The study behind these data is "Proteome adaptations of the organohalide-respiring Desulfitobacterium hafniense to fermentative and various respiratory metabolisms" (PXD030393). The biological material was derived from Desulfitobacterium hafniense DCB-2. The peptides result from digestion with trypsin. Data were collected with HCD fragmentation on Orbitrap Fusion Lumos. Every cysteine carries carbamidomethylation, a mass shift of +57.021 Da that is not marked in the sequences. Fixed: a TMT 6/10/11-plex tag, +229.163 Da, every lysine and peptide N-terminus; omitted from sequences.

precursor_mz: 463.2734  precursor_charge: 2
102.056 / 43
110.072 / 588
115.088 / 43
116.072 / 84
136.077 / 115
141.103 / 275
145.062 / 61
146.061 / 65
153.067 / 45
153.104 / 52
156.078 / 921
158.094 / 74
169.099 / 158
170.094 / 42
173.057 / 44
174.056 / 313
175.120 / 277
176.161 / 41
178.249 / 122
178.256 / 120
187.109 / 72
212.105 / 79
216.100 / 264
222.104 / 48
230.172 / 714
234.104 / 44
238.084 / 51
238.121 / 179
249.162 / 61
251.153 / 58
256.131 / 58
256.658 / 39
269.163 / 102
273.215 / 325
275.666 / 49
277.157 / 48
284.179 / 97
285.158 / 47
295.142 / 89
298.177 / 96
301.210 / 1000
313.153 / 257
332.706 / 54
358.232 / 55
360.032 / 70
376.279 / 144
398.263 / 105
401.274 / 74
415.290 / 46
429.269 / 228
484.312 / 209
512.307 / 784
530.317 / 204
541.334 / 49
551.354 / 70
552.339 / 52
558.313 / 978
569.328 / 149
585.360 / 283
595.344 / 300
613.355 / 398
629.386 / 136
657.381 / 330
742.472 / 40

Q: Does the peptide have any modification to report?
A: The answer is no.

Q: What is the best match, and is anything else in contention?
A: AGAEVLH
Chance of being right: 0.98

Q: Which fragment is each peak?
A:
156.078 y1
269.163 y2
301.210 b1
358.232 b2
429.269 b3
558.313 b4
657.381 b5
251.153 y2-H2O
273.215 a1
401.274 a3
530.317 a4
629.386 a5
102.056 immonium E
110.072 immonium H
230.172 intact tag

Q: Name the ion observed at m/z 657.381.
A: The peak at m/z 657.381 comes from b5, that is, the first 5 residues (AGAEV), charge 1+.

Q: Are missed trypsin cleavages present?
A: Missed sites: 0.

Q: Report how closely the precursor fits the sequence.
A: Calc. m/z 463.2689, error +9.8 ppm.

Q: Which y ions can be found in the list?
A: y1 and y2.